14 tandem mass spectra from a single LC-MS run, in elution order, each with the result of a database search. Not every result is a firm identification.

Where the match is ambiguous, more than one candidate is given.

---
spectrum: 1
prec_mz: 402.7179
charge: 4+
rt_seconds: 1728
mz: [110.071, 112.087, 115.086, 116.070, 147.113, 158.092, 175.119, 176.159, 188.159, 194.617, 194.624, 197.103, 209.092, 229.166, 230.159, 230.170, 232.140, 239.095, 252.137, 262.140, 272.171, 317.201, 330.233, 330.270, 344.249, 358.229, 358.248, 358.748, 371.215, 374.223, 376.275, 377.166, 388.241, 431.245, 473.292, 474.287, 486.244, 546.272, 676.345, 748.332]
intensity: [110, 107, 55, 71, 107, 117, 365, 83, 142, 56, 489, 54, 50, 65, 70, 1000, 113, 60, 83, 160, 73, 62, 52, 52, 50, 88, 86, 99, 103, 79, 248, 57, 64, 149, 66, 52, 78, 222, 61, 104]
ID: [TMT6plex]-SGGDSN[Deamidated]K[TMT6plex]N[Deamidated]GRR (fairly confident, 95%)
Monoisotopic mass: 1606.8429 Da; Error: -0.2 ppm; Bond coverage: 8 of 10; Protein's organism: Homo sapiens; Order taken from the database: S5-N6, G9-R10
Peaks accounted for: 230.17 -> intact tag | 194.62 -> y3^2 | 175.12 -> y1 | 546.27 -> b4 | 431.25 -> b3 | 158.09 -> y1-NH3 | 112.09 -> Imm-R-NH3 | 748.33 -> b6 | 371.22 -> y3-NH3 | 252.14 -> y4^2 | 374.22 -> b2 | 486.24 -> y4-NH3 | 388.24 -> y3 | 317.20 -> b1

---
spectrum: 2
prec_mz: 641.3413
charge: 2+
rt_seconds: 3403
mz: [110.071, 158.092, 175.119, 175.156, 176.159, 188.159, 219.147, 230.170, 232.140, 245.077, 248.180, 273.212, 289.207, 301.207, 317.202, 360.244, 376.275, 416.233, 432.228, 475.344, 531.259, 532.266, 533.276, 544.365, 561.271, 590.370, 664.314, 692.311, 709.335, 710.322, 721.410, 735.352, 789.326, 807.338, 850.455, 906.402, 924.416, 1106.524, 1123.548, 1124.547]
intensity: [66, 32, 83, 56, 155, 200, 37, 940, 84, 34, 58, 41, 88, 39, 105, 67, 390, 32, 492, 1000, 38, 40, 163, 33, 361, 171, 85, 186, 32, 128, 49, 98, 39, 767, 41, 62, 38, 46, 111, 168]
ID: [TMT6plex]-SDEMN[Deamidated]VK[TMT6plex] (confident, 99%)
Monoisotopic mass: 1280.6688 Da; Error: -0.6 ppm; Bond coverage: 6 of 6; Protein's organism: Homo sapiens; Order taken from the database: none
Peaks accounted for: 475.34 -> y2 | 230.17 -> intact tag | 807.34 -> b5 | 432.23 -> b2 | 376.28 -> y1 | 561.27 -> b3 | 692.31 -> b4 | 590.37 -> y3 | 533.28 -> a3 | 317.20 -> b1 | 289.21 -> a1 | 664.31 -> a4 | 906.40 -> b6 | 721.41 -> y4 | 850.46 -> y5 | 789.33 -> b5-H2O | 245.08 -> DE internal

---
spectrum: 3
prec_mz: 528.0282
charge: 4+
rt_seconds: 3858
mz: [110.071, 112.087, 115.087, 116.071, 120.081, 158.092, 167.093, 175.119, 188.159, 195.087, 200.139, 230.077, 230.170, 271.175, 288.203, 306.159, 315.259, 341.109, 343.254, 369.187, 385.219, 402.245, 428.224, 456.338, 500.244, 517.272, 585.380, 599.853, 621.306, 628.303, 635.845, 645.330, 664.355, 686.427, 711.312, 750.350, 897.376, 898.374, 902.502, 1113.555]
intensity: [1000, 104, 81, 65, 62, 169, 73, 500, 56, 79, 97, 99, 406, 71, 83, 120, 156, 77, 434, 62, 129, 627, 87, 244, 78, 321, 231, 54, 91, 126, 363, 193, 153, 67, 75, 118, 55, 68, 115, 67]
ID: [TMT6plex]-LLETTDRPDGHQN[Deamidated]NLR (confident, 98%)
Monoisotopic mass: 2108.0813 Da; Error: +1.1 ppm; Bond coverage: 12 of 15; Protein's organism: Homo sapiens; Order taken from the database: T5-D6, R7-D9
Peaks accounted for: 110.07 -> Imm-H | 402.25 -> y3 | 175.12 -> y1 | 343.25 -> b1 | 230.17 -> intact tag | 635.85 -> b9^2 | 517.27 -> y4 | 456.34 -> b2 | 585.38 -> b3 | 645.33 -> y5 | 158.09 -> y1-NH3 | 315.26 -> a1 | 664.36 -> b10^2 | 385.22 -> y3-NH3 | 628.30 -> y5-NH3 | 902.50 -> b6 | 112.09 -> Imm-R-NH3 | 230.08 -> N[Deamidated]N internal | 288.20 -> y2 | 195.09 -> GH internal | 500.24 -> y4-NH3 | 167.09 -> GH-CO internal | 271.18 -> y2-NH3 | 686.43 -> b4 | 369.19 -> DRP internal

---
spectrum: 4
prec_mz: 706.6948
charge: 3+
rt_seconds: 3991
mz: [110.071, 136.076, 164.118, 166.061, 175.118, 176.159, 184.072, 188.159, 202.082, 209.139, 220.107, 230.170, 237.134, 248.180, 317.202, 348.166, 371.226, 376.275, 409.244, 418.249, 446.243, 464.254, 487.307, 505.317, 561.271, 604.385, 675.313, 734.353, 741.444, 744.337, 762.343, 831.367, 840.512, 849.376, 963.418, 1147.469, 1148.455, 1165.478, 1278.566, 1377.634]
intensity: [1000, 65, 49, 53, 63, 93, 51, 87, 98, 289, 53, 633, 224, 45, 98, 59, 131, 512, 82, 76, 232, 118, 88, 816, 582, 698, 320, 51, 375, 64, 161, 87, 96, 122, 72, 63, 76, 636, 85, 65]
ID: [TMT6plex]-SEN[Deamidated]NSSNSDIVHVEK[TMT6plex] (confident, 98%)
Monoisotopic mass: 2117.0642 Da; Error: -0.8 ppm; Bond coverage: 13 of 14; Protein's organism: Homo sapiens; Order taken from the database: S8-D9
Peaks accounted for: 110.07 -> Imm-H | 505.32 -> y2 | 604.39 -> y3 | 1165.48 -> b9 | 230.17 -> intact tag | 561.27 -> b3 | 376.28 -> y1 | 741.44 -> y4 | 675.31 -> b4 | 209.14 -> VH-CO internal | 446.24 -> b2 | 237.13 -> VH internal | 762.34 -> b5 | 371.23 -> y4^2 | 849.38 -> b6 | 202.08 -> NS internal | 317.20 -> b1 | 840.51 -> y5 | 487.31 -> y2-H2O | 831.37 -> b6-H2O | 1278.57 -> b10 | 1148.46 -> b9-NH3 | 418.25 -> a2 | 963.42 -> b7 | 1377.63 -> b11 | 744.34 -> b5-H2O | 1147.47 -> b9-H2O | 734.35 -> a5 | 184.07 -> NS-H2O internal

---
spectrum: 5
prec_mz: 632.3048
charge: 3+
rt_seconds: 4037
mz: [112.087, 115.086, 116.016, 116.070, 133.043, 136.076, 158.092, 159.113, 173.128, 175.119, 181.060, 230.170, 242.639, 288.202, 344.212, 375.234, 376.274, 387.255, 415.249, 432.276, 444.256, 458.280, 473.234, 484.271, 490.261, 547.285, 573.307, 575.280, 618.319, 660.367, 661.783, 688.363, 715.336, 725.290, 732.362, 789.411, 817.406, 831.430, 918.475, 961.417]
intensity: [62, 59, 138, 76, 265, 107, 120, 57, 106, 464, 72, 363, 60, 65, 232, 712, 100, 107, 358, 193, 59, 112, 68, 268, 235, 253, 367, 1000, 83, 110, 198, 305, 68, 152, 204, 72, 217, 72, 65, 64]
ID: [TMT6plex]-NAC[Carbamidomethyl]IEC[Carbamidomethyl]SVNQN[Deamidated]SIR (confident, 99%)
Monoisotopic mass: 1893.8876 Da; Error: +2.6 ppm; Bond coverage: 12 of 13; Protein's organism: Homo sapiens; Order taken from the database: C6-S7
Peaks accounted for: 575.28 -> b3 | 375.23 -> y3 | 175.12 -> y1 | 230.17 -> intact tag | 415.25 -> b2 | 688.36 -> b4 | 133.04 -> Imm-C(cam) | 547.29 -> a3 | 490.26 -> y4 | 344.21 -> b1 | 817.41 -> b5 | 732.36 -> y6 | 158.09 -> y1-NH3 | 660.37 -> a4 | 387.26 -> a2 | 618.32 -> y5 | 789.41 -> a5 | 831.43 -> y7 | 715.34 -> y6-NH3 | 473.23 -> y4-NH3 | 288.20 -> y2 | 112.09 -> Imm-R-NH3

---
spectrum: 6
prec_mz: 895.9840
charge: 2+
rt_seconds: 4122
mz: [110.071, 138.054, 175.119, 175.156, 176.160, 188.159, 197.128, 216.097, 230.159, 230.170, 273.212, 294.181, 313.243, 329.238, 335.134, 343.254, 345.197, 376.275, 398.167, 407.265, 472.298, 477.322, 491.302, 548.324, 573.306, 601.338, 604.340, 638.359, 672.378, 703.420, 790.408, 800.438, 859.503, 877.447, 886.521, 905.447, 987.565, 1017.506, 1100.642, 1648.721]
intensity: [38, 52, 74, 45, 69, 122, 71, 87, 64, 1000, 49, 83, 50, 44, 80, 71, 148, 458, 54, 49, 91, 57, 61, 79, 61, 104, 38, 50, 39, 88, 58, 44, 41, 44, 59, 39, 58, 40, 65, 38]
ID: [TMT6plex]-LEEAQSEAPETK[TMT6plex] isolated at M+1 (confident, 98%)
Monoisotopic mass: 1788.9511 Da; Bond coverage: 8 of 11; Protein's organism: Homo sapiens; Order taken from the database: S6-A8, P9-E10
Peaks accounted for: 230.17 -> intact tag | 376.28 -> y1 | 601.34 -> b3 | 472.30 -> b2 | 703.42 -> y4 | 343.25 -> b1 | 477.32 -> y2 | 800.44 -> b5 | 672.38 -> b4
Apparently also in the isolation window: [TMT6plex]-DVEGSTSPQIGDK[TMT6plex] (2+), giving 491.30 -> y2 | 548.32 -> y3 | 573.31 -> b3 | 886.52 -> y6 | 905.45 -> b7

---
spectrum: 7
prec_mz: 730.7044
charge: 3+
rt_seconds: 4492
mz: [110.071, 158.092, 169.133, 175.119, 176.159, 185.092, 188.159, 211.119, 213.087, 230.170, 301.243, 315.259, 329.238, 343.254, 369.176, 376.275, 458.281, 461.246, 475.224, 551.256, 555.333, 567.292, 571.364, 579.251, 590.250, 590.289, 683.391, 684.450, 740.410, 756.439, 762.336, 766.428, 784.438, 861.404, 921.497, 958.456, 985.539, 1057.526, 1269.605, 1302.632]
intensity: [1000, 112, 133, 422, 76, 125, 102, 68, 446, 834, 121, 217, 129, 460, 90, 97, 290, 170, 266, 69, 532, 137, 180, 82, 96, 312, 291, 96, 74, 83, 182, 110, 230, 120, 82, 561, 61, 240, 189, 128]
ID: [TMT6plex]-LPN[Deamidated]QTHPDVPVGDESQAR (confident, 98%)
Monoisotopic mass: 2189.0916 Da; Error: -0.1 ppm; Bond coverage: 12 of 17; Protein's organism: Homo sapiens; Order taken from the database: P2-N3, P7-D8, G12-D13, S15-A17
Peaks accounted for: 110.07 -> Imm-H | 230.17 -> intact tag | 958.46 -> y9 | 555.33 -> b3 | 343.25 -> b1 | 213.09 -> PN[Deamidated] internal | 175.12 -> y1 | 590.29 -> y5 | 683.39 -> b4 | 1057.53 -> y10 | 784.44 -> b5 | 315.26 -> a1 | 1269.61 -> y12 | 762.34 -> y7 | 461.25 -> y4 | 567.29 -> b8^2 | 185.09 -> PN[Deamidated]-CO internal | 861.40 -> y8 | 158.09 -> y1-NH3 | 766.43 -> b5-H2O | 369.18 -> PVGD internal | 756.44 -> a5 | 921.50 -> b6 | 579.25 -> PN[Deamidated]QTH internal

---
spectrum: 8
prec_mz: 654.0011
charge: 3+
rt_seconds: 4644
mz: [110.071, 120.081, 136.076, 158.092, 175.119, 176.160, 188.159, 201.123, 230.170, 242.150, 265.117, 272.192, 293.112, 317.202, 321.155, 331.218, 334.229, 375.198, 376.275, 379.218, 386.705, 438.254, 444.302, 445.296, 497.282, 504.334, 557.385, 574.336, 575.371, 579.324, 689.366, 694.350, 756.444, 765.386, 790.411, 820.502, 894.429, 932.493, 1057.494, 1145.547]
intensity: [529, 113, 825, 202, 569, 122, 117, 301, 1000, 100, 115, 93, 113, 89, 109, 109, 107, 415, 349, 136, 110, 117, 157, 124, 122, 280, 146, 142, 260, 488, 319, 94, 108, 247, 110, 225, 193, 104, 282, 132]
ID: SK[TMT6plex]EDTIYEADLQYR (confident, 99%)
Monoisotopic mass: 1958.9788 Da; Error: +1.3 ppm; Bond coverage: 10 of 13; Protein's organism: Homo sapiens; Order taken from the database: S1-K2, L11-Y13
Peaks accounted for: 230.17 -> intact tag | 136.08 -> Imm-Y | 175.12 -> y1 | 579.32 -> y4 | 689.37 -> b4 | 1057.49 -> y8 | 765.39 -> y6 | 158.09 -> y1-NH3 | 894.43 -> y7 | 574.34 -> b3 | 445.30 -> b2 | 265.12 -> YE-CO internal | 293.11 -> YE internal | 790.41 -> b5 | 386.71 -> b5-H2O^2 | 321.16 -> y2-NH3 | 242.15 -> LQ internal | 694.35 -> y5

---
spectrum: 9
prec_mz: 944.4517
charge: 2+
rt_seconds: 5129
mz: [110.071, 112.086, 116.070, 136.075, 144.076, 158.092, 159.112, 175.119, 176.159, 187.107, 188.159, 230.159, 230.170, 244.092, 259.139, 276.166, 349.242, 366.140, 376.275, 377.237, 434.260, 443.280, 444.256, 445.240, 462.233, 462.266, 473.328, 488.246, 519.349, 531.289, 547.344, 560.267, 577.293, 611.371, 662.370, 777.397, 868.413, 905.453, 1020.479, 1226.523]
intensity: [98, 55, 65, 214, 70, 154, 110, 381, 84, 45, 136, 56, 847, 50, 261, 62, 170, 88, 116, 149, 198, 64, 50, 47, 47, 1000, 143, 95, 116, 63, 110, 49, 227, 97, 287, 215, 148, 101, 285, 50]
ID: [TMT6plex]-FGIDDQDYQN[Deamidated]SVTR (confident, 99%)
Monoisotopic mass: 1886.8849 Da; Error: +2.1 ppm; Bond coverage: 11 of 13; Protein's organism: Homo sapiens; Order taken from the database: Y8-Q9, S11-V12
Peaks accounted for: 462.27 -> y4 | 230.17 -> intact tag | 175.12 -> y1 | 662.37 -> b4 | 1020.48 -> b7 | 259.14 -> y2-NH3 | 577.29 -> y5 | 777.40 -> b5 | 136.08 -> Imm-Y | 434.26 -> b2 | 349.24 -> a1 | 158.09 -> y1-NH3 | 377.24 -> b1 | 868.41 -> y7 | 519.35 -> a3 | 159.11 -> SV-CO internal | 547.34 -> b3 | 905.45 -> b6 | 276.17 -> y2 | 112.09 -> Imm-R-NH3 | 244.09 -> DQ internal | 444.26 -> y4-H2O | 1226.52 -> y10 | 560.27 -> y5-NH3 | 445.24 -> y4-NH3 | 187.11 -> SV internal

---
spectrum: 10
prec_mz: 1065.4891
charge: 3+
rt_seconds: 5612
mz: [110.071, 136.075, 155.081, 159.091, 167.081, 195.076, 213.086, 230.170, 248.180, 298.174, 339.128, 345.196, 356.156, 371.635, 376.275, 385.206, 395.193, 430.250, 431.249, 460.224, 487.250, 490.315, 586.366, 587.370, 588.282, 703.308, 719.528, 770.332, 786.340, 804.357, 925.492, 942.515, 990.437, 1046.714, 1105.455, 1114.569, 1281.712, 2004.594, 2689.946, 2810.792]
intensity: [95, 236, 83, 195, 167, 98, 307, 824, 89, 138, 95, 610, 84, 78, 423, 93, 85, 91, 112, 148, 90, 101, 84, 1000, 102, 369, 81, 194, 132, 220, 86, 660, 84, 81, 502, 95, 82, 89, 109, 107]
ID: [TMT6plex]-N[Deamidated]DQDTWDYTN[Deamidated]PNLSGQGDPGSNPNK[TMT6plex] (tentative, 50%); alternatively [TMT6plex]-N[Deamidated]DQDTWDYTNPN[Deamidated]LSGQGDPGSNPNK[TMT6plex] (tentative, 40%); alternatively [TMT6plex]-N[Deamidated]DQDTWDYTNPNLSGQ[Deamidated]GDPGSNPNK[TMT6plex] (doubtful, 5%)
The doubt is over which residue is modified.
Protein's organism: Homo sapiens
Peaks accounted for (first sequence): 587.37 -> y3 | 230.17 -> intact tag | 942.52 -> y7 | 345.20 -> b1 | 1105.46 -> b7 | 376.28 -> y1 | 703.31 -> b4 | 213.09 -> N[Deamidated]P internal | 136.08 -> Imm-Y | 804.36 -> b5 | 159.09 -> Imm-W | 460.22 -> b2 | 786.34 -> b5-H2O | 588.28 -> b3 | 490.32 -> y2 | 1114.57 -> y9 | 925.49 -> y7-NH3 | 356.16 -> PGSN internal | 990.44 -> b6 | 155.08 -> PG internal

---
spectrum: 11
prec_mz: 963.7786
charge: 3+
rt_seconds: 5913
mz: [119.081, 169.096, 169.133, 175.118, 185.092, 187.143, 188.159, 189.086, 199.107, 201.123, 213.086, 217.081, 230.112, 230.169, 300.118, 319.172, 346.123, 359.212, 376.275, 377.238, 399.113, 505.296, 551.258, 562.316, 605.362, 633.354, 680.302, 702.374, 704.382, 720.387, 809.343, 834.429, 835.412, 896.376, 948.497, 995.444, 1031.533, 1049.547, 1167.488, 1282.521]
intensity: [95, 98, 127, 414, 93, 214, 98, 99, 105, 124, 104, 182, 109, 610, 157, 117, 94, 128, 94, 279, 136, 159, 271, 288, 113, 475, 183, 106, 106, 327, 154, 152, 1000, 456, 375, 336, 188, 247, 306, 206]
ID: [TMT6plex]-FQGASN[Deamidated]LTLSETQN[Deamidated]GDVSEETMGSR (confident, 98%)
Monoisotopic mass: 2888.3185 Da; Error: -1.6 ppm; Bond coverage: 17 of 24; Protein's organism: Homo sapiens; Order taken from the database: L9-Q13, G15-D16, T21-M22, G23-S24
Peaks accounted for: 835.41 -> b6 | 230.17 -> intact tag | 633.35 -> b4 | 896.38 -> y8 | 175.12 -> y1 | 948.50 -> b7 | 995.44 -> y9 | 720.39 -> b5 | 1167.49 -> y11 | 562.32 -> b3 | 377.24 -> b1 | 551.26 -> y5 | 1049.55 -> b8 | 1282.52 -> y12 | 1031.53 -> b8-H2O | 680.30 -> y6 | 217.08 -> SE internal | 505.30 -> b2 | 809.34 -> y7 | 201.12 -> LS internal | 319.17 -> y3 | 605.36 -> a4 | 230.11 -> TQ internal | 702.37 -> b5-H2O | 189.09 -> SE-CO internal | 346.12 -> SEE internal

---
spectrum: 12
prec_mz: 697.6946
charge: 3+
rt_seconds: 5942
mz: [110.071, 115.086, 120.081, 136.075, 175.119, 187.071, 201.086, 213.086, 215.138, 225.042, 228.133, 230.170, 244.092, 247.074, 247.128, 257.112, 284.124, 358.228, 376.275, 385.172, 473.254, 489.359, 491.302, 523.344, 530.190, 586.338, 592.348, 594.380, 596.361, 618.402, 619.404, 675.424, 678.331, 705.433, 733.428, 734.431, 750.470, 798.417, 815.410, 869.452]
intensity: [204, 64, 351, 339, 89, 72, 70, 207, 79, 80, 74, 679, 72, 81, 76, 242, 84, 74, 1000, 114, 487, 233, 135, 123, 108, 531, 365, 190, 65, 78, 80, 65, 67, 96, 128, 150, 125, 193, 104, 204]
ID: [TMT6plex]-QDLPN[Deamidated]AMN[Deamidated]AAEITDK[TMT6plex] (fairly confident, 95%)
Monoisotopic mass: 2090.0607 Da; Error: +0.6 ppm; Bond coverage: 9 of 14; Order taken from the database: P4-N5, M7-E11
Peaks accounted for: 376.28 -> y1 | 230.17 -> intact tag | 586.34 -> b3 | 473.25 -> b2 | 592.35 -> y3 | 213.09 -> PN[Deamidated] internal | 869.45 -> b6 | 798.42 -> b5 | 491.30 -> y2 | 530.19 -> PN[Deamidated]AMN[Deamidated] internal | 705.43 -> y4 | 284.12 -> PN[Deamidated]A internal | 247.07 -> MN[Deamidated] internal | 215.14 -> IT internal | 358.23 -> b1 | 187.07 -> N[Deamidated]A internal | 201.09 -> AE internal

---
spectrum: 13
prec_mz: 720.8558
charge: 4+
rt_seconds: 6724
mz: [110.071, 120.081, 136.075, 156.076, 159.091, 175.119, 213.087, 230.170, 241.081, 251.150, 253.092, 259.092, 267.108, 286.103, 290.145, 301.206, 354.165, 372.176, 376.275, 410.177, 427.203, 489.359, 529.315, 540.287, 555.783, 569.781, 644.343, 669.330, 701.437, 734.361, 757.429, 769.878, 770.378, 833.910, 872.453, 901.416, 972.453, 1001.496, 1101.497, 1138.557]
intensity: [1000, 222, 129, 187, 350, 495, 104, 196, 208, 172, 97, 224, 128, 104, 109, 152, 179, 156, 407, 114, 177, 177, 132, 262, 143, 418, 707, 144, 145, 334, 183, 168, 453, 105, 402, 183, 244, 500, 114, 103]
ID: [TMT6plex]-AVEDIN[Deamidated]EHITDAQLEAMTELHDR (confident, 99%)
Monoisotopic mass: 2879.3810 Da; Error: +4.5 ppm; Bond coverage: 19 of 22; Protein's organism: Homo sapiens; Order taken from the database: V2-E3, I9-D11
Peaks accounted for: 110.07 -> Imm-H | 644.34 -> b4 | 1001.50 -> b7 | 175.12 -> y1 | 770.38 -> y6 | 569.78 -> b8^2 | 872.45 -> b6 | 734.36 -> b11^2 | 540.29 -> y4 | 972.45 -> y8 | 230.17 -> intact tag | 901.42 -> y7 | 757.43 -> b5 | 427.20 -> y3 | 251.15 -> HI internal | 769.88 -> b12^2 | 301.21 -> b1 | 669.33 -> y5 | 529.32 -> b3 | 267.11 -> EH internal | 1101.50 -> y9 | 410.18 -> y3-NH3 | 290.15 -> y2 | 833.91 -> b13^2 | 1138.56 -> b8 | 253.09 -> HD internal

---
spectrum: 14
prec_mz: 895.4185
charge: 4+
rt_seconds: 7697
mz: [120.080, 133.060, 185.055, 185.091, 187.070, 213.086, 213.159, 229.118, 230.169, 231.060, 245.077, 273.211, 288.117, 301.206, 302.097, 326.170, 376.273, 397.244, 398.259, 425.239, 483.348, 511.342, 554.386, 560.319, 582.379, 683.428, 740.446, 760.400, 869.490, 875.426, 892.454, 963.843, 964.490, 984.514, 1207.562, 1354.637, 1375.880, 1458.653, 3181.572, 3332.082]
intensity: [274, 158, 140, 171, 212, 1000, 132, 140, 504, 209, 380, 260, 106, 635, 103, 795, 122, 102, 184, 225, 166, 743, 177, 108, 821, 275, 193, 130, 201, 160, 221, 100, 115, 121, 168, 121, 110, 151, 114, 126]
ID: [TMT6plex]-APLATGEDDDDEVPDLVENFDEASK[TMT6plex]N[Deamidated]EAN (fairly confident, 85%)
Monoisotopic mass: 3577.6473 Da; Error: -0.7 ppm; Bond coverage: 13 of 28; Protein's organism: Homo sapiens; Order taken from the database: D9-E12, V13-N19, D21-A23, S24-A28
Peaks accounted for: 213.09 -> PD internal | 582.38 -> b4 | 326.17 -> EVP internal | 511.34 -> b3 | 301.21 -> b1 | 230.17 -> intact tag | 245.08 -> ED internal | 683.43 -> b5 | 120.08 -> Imm-F | 273.21 -> a1 | 425.24 -> VPDL internal | 892.45 -> y6 | 187.07 -> y2-NH3 | 231.06 -> DD internal | 869.49 -> b7 | 740.45 -> b6 | 398.26 -> b2 | 554.39 -> a4 | 185.09 -> PD-CO internal | 1207.56 -> y9 | 483.35 -> a3 | 875.43 -> y6-NH3 | 133.06 -> y1 | 1458.65 -> b12 | 229.12 -> EV internal | 213.16 -> LV internal | 1354.64 -> y10 | 984.51 -> b8 | 560.32 -> SK[TMT6plex]N[Deamidated] internal | 288.12 -> TGE internal | 302.10 -> GED internal

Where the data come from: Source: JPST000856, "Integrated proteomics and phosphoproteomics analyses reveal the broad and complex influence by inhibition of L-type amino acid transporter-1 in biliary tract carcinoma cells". Sample source (organism): Homo sapiens. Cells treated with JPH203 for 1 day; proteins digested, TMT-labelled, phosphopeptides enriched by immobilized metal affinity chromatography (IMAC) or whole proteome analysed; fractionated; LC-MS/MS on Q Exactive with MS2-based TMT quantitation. Sample conditions: strain: KKU-100; material: biliary tract cancer cells; extract: whole proteome. enzyme=trypsin. The instrument in this experiment was Q Exactive.